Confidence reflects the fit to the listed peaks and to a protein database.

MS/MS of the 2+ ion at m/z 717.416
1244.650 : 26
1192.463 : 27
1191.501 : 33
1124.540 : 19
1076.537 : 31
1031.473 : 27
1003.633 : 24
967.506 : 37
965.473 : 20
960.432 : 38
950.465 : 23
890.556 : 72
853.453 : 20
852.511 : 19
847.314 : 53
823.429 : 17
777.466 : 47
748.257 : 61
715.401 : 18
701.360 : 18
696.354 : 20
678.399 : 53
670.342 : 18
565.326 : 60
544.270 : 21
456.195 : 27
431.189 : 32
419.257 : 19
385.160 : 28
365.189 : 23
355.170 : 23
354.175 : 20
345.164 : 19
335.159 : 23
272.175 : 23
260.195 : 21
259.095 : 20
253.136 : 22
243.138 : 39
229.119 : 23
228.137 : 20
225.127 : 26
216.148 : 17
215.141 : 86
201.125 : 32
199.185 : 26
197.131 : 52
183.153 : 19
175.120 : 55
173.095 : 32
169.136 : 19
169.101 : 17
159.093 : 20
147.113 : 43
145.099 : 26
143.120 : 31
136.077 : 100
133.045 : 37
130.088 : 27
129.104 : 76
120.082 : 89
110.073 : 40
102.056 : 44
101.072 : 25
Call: TAEEILVLGGYLR [almost certain, 99%]
Matched intensity: 25%
Backbone bonds with an ion: 6 of 12
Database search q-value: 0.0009
Protein: Phostensin (PPP1R18, Q6NYC8)
Species: Homo sapiens
Cleavage: one end was not made by the enzyme
Order not shown by the fragments: T1-A2, L8-L12
Ion assignments:
1244.650 : 26 <n/a>
1192.463 : 27 <n/a>
1191.501 : 33 <n/a>
1124.540 : 19 <n/a>
1076.537 : 31 <n/a>
1031.473 : 27 <n/a>
1003.633 : 24 <y9>
967.506 : 37 <n/a>
965.473 : 20 <n/a>
960.432 : 38 <n/a>
950.465 : 23 <n/a>
890.556 : 72 <y8>
853.453 : 20 <n/a>
852.511 : 19 <n/a>
847.314 : 53 <n/a>
823.429 : 17 <n/a>
777.466 : 47 <y7>
748.257 : 61 <n/a>
715.401 : 18 <n/a>
701.360 : 18 <n/a>
696.354 : 20 <n/a>
678.399 : 53 <y6>
670.342 : 18 <n/a>
565.326 : 60 <n/a>
544.270 : 21 <b5>
456.195 : 27 <n/a>
431.189 : 32 <b4>
419.257 : 19 <n/a>
385.160 : 28 <n/a>
365.189 : 23 <n/a>
355.170 : 23 <n/a>
354.175 : 20 <n/a>
345.164 : 19 <n/a>
335.159 : 23 <n/a>
272.175 : 23 <n/a>
260.195 : 21 <n/a>
259.095 : 20 <n/a>
253.136 : 22 <n/a>
243.138 : 39 <n/a>
229.119 : 23 <n/a>
228.137 : 20 <internal LGG>
225.127 : 26 <n/a>
216.148 : 17 <n/a>
215.141 : 86 <n/a>
201.125 : 32 <n/a>
199.185 : 26 <n/a>
197.131 : 52 <n/a>
183.153 : 19 <n/a>
175.120 : 55 <y1>
173.095 : 32 <b2>
169.136 : 19 <n/a>
169.101 : 17 <n/a>
159.093 : 20 <n/a>
147.113 : 43 <n/a>
145.099 : 26 <a2>
143.120 : 31 <n/a>
136.077 : 100 <immonium Y>
133.045 : 37 <n/a>
130.088 : 27 <n/a>
129.104 : 76 <n/a>
120.082 : 89 <n/a>
110.073 : 40 <n/a>
102.056 : 44 <immonium E>
101.072 : 25 <n/a>

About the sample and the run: Sample origin: Homo sapiens. The digest was prepared with trypsin. Data were collected with HCD fragmentation on Q Exactive.